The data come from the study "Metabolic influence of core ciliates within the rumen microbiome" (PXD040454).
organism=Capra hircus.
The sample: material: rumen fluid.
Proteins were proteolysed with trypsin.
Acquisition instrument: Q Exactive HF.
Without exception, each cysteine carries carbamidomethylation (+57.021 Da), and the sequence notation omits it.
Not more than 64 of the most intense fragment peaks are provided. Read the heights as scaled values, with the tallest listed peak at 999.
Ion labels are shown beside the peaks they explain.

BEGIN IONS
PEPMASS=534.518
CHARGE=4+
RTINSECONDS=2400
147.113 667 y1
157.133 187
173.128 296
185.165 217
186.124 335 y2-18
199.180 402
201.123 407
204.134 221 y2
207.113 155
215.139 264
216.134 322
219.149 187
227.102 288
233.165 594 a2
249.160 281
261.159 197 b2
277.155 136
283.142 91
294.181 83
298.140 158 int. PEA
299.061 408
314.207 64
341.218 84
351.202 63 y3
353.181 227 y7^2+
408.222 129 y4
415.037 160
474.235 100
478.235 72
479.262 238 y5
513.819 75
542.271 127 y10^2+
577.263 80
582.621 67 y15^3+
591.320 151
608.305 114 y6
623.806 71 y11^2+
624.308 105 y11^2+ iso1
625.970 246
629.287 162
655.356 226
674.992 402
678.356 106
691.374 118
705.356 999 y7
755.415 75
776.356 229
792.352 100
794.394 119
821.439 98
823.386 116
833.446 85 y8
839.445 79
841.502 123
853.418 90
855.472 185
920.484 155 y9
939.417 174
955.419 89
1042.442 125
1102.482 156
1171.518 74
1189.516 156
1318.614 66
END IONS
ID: IFEDRLDYYSKPEAGFGK
Estimated confidence: 0.99
Other possibilities: none close
Elemental formula: C99H143N23O30
Residues the ladder does not order: I1-F2, D4-D7